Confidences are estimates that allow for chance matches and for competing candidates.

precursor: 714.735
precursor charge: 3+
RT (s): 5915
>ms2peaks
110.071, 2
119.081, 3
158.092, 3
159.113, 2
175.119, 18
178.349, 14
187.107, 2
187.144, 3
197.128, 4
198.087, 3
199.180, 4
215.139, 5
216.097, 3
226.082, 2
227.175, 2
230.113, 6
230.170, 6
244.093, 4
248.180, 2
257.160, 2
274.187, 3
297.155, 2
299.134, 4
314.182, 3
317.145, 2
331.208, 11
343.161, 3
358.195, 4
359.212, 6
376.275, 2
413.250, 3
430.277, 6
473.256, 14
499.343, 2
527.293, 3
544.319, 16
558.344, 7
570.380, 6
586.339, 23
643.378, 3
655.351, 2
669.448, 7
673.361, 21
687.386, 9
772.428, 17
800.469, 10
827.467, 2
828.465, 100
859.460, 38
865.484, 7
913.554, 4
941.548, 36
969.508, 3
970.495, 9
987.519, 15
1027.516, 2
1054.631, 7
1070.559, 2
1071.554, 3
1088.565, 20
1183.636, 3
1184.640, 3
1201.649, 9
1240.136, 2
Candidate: (+229.16)-ENLELILTQSVENVGVR, 99%
Elemental formula: C90[13C]4H161N24[15N]O31; Calculated monoisotopic mass: 2141.1895 Da; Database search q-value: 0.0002; Precursor neutral mass: 2141.183 Da; Residues whose order the peaks leave open: E4-L5
Peak assignments:
  175.119 y1
  274.187 y2
  331.208 y3
  430.277 y4
  544.319 y5
  673.361 y6
  772.428 y7
  859.460 y8
  987.519 y9
  1088.565 y10
  1201.649 y11
  359.212 b1
  473.256 b2
  586.339 b3
  828.465 b5
  941.548 b6
  1054.631 b7
  158.092 y1-NH3
  257.160 y2-NH3
  314.182 y3-NH3
  413.250 y4-NH3
  527.293 y5-NH3
  655.351 y6-H2O
  969.508 y9-H2O
  970.495 y9-NH3
  1070.559 y10-H2O
  1183.636 y11-H2O
  558.344 a3
  800.469 a5
  913.554 a6
  159.113 internal-SV-CO
  187.107 internal-SV
  187.144 internal-LT-CO
  197.128 internal-LT-H2O
  198.087 internal-QS-H2O
  199.180 internal-LI-CO
  215.139 internal-LT
  216.097 internal-QS
  226.082 internal-EN-H2O
  227.175 internal-LI
  230.113 internal-TQ
  244.093 internal-EN
  299.134 internal-TQS-H2O
  317.145 internal-TQS
  343.161 internal-VEN
  230.170 intact tag
  1071.554 y10-H2O M+1
  1184.640 y11-H2O M+1

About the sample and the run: The study's record names Homo sapiens and Mus musculus. Conditions of this sample: material: patient-derived xenograft tumor; clinical group: ER-positive breast cancer; fraction: 04. Cleavage enzyme: trypsin. Fragmentation: HCD; instrument: LTQ Orbitrap.